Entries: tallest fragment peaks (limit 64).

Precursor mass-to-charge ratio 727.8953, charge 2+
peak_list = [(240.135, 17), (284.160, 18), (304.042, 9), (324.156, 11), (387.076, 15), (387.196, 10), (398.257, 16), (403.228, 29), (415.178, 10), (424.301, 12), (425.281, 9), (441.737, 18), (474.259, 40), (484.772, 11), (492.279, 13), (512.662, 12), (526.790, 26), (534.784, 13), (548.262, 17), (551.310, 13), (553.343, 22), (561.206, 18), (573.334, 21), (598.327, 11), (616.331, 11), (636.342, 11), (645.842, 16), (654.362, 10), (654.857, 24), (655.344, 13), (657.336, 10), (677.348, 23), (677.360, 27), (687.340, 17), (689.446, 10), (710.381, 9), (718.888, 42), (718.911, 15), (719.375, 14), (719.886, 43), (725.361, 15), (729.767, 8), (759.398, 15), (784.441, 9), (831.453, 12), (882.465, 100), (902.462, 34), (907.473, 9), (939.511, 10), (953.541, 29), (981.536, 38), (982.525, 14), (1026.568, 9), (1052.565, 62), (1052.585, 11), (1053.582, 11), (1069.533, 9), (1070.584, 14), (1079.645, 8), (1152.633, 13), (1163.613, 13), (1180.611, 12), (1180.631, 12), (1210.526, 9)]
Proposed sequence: [Acetyl]-LRLQAEEVAQQK (moderate, 65%)
Observed mass: 1453.776 Da
Interpreted peaks: 403.228 (y3), 425.281 (b3), 441.737 (b7²⁺), 474.259 (y4), 526.790 (b9²⁺), 553.343 (b4), 573.334 (y5), 645.842 (b11-H2O²⁺), 718.888 (precursor-H2O²⁺), 882.465 (b7), 902.462 (y8), 953.541 (a8), 981.536 (b8), 1052.565 (b9), 1152.633 (a10), 1163.613 (b10-NH3), 1180.631 (b10)

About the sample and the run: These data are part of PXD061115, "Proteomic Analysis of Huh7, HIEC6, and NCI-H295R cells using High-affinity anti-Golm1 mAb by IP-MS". The sample was taken from Homo sapiens. Sample details: strain: HIEC-6; treatment: control IgG pull-down; extract: immunoprecipitation. The digesting enzyme was trypsin. Instrument | Bruker Daltonics timsTOF series.